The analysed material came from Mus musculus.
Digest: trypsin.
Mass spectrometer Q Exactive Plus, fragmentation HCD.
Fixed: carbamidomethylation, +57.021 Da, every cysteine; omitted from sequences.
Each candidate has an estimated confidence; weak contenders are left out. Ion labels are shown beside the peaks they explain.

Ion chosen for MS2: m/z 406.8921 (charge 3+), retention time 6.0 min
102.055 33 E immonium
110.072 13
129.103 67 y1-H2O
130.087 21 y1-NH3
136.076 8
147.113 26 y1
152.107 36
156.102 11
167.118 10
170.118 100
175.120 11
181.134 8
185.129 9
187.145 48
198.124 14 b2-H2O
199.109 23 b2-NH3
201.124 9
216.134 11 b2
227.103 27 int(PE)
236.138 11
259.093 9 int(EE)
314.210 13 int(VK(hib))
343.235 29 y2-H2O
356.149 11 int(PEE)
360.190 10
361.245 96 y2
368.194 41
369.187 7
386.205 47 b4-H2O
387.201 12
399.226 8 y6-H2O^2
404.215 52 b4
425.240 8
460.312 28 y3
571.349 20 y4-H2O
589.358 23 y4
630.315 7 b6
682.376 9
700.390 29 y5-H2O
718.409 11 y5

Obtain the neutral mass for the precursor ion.
Multiplying (m/z − 1.00728) by 3 gives a neutral mass of 1217.654 Da.

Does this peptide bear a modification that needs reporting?
Yes. What should be reported: hydroxyisobutyrylation on K9.

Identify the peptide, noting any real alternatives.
{"KSSTPEEVK(hib)K": "90%"}

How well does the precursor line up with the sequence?
Calculation gives m/z 406.8907, hence an error of +3.4 ppm.

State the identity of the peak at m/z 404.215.
m/z 404.215 is labelled b4, which refers to the first 4 residues (KSST), charge 1+.

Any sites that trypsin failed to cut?
1, C-terminal to K1.

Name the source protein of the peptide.
Cofilin-1 (Cfl1, P18760), residues 22 to 31.